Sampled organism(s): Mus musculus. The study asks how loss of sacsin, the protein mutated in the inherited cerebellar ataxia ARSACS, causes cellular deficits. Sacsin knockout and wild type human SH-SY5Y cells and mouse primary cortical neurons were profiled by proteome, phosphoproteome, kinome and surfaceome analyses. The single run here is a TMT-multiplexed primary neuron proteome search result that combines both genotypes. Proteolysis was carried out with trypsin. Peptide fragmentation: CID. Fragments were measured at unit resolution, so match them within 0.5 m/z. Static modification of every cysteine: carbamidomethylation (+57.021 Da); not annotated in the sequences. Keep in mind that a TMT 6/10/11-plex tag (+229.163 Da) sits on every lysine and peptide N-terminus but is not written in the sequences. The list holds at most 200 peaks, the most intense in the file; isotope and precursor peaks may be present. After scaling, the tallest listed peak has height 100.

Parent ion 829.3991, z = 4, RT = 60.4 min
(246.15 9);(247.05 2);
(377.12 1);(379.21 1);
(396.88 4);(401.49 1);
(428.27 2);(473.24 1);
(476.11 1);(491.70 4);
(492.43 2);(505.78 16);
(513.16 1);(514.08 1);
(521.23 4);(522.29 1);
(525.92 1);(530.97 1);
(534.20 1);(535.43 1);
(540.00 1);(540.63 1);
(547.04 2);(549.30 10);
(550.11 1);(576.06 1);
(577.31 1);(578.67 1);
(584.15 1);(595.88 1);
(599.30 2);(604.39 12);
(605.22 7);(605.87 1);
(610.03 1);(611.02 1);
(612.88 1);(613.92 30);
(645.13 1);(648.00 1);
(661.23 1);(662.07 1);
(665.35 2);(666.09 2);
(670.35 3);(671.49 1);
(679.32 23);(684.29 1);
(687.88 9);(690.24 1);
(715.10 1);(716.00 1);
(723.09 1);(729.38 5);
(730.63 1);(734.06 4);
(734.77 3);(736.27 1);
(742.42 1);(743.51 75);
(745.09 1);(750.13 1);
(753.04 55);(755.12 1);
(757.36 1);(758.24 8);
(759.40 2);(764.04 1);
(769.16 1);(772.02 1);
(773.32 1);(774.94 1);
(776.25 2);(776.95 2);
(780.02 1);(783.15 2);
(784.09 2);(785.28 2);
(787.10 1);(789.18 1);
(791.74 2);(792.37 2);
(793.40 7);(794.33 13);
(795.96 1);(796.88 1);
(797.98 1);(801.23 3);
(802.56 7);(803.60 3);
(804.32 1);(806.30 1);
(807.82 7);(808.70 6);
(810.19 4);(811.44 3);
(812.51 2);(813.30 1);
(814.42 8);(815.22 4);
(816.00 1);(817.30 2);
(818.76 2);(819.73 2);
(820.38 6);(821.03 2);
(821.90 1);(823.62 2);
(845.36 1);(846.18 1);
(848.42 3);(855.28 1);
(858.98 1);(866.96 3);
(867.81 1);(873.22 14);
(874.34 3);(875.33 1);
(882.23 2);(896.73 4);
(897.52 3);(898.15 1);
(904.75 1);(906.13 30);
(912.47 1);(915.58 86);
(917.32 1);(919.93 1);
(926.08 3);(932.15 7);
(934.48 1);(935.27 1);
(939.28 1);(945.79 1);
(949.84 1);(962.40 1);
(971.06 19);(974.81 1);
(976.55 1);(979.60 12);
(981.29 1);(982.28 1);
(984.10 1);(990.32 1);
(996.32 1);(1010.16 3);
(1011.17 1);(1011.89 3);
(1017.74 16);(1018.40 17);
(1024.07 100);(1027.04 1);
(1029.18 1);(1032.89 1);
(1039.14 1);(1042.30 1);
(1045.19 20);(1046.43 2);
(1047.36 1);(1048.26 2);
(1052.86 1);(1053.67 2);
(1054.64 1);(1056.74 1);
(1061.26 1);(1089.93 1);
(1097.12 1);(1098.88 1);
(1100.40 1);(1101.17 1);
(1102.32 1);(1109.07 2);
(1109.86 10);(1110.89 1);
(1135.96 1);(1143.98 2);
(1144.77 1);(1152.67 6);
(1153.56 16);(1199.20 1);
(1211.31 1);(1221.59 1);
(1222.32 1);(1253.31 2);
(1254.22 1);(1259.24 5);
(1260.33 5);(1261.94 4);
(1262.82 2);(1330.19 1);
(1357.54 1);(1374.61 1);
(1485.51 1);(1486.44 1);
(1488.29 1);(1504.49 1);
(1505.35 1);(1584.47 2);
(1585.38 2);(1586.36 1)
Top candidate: FQVPTAHSEMQPLDPAAASISDRDCDAR (confidence 0.99)
Modified residues: only the fixed ones; Theoretical neutral mass: 3313.5659 Da; Precursor error: +0.4 ppm; Matched intensity: 59%; Bond coverage: 14 of 27; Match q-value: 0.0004; Protein match: 2310028H24Rik protein (Fam219a, A2ANP1); Position in protein: 8-35; Species: Mus musculus; Residues the ladder does not order: F1-V3, P4-T5, P15-D22, R23-D24, C25-D26, A27-R28
Labelled peaks:
| m/z | ion |
|---|---|
| 246.15 | y2 +AR |
| 521.23 | y4 +CD |
| 792.37 | y6 +RD |
| 396.88 | y6++ |
| 753.04 | y14++ |
| 866.96 | y16++ +LD |
| 915.58 | y17++ +P |
| 979.60 | y18++ +Q |
| 1045.19 | y19++ +M |
| 1109.86 | y20++ +E |
| 604.39 | b3 +FQV |
| 802.56 | b5 +PT |
| 873.22 | b6 +A |
| 505.78 | b7++ +H |
| 549.30 | b8++ +S |
| 613.92 | b9++ +E |
| 679.32 | b10++ +M |
| 743.51 | b11++ +Q |
| 848.42 | b13++ +PL |
| 906.13 | b14++ +D |
| 1024.07 | b26+++ |
| 522.29 | y4 M+1 |
| 803.60 | b5 M+1 |
| 874.34 | b6 M+1 |